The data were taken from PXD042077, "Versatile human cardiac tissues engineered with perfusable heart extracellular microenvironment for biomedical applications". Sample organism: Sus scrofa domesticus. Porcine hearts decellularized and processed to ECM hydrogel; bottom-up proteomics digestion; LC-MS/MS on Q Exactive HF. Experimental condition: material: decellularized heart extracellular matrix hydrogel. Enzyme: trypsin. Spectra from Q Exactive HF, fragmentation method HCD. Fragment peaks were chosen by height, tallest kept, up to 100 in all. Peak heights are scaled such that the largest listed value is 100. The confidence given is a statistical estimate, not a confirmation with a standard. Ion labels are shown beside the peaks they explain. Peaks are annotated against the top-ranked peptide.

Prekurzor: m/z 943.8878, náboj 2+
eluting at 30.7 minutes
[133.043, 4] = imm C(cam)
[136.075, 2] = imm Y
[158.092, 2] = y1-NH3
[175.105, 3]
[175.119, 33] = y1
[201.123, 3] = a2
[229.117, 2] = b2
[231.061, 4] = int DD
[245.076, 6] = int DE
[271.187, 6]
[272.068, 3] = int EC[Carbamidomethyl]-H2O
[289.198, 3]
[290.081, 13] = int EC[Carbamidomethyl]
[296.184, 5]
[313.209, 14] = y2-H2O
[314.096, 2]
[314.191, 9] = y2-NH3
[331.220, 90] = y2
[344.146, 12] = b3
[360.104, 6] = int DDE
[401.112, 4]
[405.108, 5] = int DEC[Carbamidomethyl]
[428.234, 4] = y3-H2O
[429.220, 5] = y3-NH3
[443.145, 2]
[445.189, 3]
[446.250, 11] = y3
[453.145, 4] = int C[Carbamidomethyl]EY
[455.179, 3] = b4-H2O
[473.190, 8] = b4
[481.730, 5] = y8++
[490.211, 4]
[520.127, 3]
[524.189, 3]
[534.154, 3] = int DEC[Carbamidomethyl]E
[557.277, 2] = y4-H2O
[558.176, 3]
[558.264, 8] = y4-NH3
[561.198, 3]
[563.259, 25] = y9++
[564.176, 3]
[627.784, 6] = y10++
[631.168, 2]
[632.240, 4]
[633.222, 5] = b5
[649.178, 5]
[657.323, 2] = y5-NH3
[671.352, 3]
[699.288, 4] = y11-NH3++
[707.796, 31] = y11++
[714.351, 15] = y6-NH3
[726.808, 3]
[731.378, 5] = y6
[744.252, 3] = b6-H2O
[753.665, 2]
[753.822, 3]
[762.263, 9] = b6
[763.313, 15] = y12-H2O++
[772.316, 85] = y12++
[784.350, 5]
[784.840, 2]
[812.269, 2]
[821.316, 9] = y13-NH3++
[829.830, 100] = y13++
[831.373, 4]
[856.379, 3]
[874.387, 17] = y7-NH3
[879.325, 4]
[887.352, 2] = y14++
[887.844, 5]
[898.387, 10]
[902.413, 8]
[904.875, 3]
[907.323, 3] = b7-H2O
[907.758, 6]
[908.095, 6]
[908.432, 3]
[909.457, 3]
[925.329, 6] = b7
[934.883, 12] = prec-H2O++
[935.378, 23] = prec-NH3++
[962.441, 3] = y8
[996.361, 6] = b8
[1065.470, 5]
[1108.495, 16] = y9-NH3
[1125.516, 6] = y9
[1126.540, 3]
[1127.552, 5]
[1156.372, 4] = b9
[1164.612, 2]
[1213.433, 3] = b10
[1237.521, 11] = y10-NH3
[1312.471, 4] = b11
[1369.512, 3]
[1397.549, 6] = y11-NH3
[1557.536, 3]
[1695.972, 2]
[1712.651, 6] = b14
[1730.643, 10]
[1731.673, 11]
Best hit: LDDEC[Carbamidomethyl]EYAC[Carbamidomethyl]GVEDRR
Confidence: near certain, 99%
Mods: carbamidomethylation on C5 and carbamidomethylation on C9; Molecular formula: C74H115N23O31S2; Monoisotopic mass: 1885.7571 Da; Share of listed intensity explained: 80%; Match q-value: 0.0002; Residues whose order the peaks leave open: none